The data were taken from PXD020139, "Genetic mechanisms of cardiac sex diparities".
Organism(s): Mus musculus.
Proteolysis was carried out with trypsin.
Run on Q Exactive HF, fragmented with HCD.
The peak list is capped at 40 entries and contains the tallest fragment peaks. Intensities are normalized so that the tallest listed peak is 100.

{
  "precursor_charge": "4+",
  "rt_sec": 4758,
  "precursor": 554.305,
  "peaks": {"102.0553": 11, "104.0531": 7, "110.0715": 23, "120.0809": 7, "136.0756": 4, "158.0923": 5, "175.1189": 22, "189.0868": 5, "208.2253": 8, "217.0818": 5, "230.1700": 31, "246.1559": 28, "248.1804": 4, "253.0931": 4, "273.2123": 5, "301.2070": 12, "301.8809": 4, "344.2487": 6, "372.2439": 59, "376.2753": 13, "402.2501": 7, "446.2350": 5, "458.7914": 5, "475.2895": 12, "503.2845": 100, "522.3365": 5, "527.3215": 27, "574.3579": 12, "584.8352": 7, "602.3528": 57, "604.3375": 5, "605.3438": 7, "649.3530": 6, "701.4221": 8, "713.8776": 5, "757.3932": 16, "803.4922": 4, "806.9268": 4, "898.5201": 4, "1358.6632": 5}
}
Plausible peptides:
1. (tmt)-AAMVVSEEDHLK(tmt)AEAR - secure, 99%
Share of listed intensity explained: 88% | Bond coverage: 14 of 15 | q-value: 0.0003 | Protein: Ryanodine receptor 2 (Ryr2, E9Q401) | Protein positions: 3329-3344 | Species: Mus musculus | Residues whose order the peaks leave open: A13-E14
Fragment matches: {"E immonium": 102.06, "M immonium": 104.05, "H immonium": 110.07, "y1-NH3": 158.09, "y1": 175.12, "internal-SE-CO": 189.09, "internal-SE": 217.08, "cleaved tag": 230.17, "y2": 246.16, "internal-DH": 253.09, "a1": 273.21, "b1": 301.21, "a2": 344.25, "b2": 372.24, "y5²⁺": 402.25, "y4": 446.24, "y6²⁺": 458.79, "a3": 475.29, "b3": 503.28, "y7²⁺": 527.32, "a4": 574.36, "y8²⁺": 584.84, "b4": 602.35, "y9²⁺": 649.35, "b5": 701.42, "y10²⁺": 713.88, "y11²⁺": 757.39, "y5": 803.49, "y12²⁺": 806.93}